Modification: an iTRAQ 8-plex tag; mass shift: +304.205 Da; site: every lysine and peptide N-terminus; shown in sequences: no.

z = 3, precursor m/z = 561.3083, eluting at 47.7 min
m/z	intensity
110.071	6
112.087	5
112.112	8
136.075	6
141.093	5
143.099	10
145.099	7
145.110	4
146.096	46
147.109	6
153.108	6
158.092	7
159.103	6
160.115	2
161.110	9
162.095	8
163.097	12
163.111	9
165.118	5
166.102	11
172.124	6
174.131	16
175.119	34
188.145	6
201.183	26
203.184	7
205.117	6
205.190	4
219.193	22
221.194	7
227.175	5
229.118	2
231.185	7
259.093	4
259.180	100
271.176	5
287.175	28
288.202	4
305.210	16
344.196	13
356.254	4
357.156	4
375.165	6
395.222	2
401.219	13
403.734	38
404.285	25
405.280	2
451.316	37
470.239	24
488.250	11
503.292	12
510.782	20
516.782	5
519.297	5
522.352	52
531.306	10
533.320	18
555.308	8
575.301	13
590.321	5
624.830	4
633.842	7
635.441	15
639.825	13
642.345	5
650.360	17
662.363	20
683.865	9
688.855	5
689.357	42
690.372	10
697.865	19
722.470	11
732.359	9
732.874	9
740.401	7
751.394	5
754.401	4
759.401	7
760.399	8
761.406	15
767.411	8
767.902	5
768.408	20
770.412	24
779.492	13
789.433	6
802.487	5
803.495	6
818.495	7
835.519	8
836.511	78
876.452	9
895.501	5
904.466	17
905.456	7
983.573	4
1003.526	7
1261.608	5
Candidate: VEEVDRFSQLR [near certain, 99%]
Chemical formula: C66[13C]7H120N21[15N]O23; Precursor mass error: -4.2 ppm; Bond coverage: 9 of 10; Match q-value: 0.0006; Measured neutral mass: 1680.903 Da; Order not shown by the fragments: V4-D5
Annotated peaks: 112.087 is R-NH3 immonium; 158.092 is y1-NH3; 175.119 is y1; 271.176 is y2-NH3; 288.202 is y2; 305.210 is tag ion; 395.222 is y6-NH3++; 403.734 is y6++; 404.285 is b1; 503.292 is y4; 510.782 is y8++; 516.782 is b6++; 533.320 is b2; 555.308 is prec-H2O+++; 575.301 is y9++; 590.321 is b7++; 624.830 is b8-H2O++; 633.842 is b8++; 639.825 is y10++; 650.360 is y5; 662.363 is b3; 688.855 is b9-H2O++; 689.357 is b9-NH3++; 697.865 is b9++; 754.401 is b10++; 789.433 is y6-NH3; 876.452 is b5; 904.466 is y7-NH3; 1003.526 is y8-NH3; 1261.608 is y10-NH3

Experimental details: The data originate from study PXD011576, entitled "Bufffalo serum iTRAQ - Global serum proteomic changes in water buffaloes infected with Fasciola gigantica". In terms of species, the sample is from Bos taurus. Experimental condition: material: serum; extract: abundant protein depletion (ProteoMiner), tryptic peptides. Protease: trypsin. Precursors were fragmented using HCD; instrument: LTQ Orbitrap.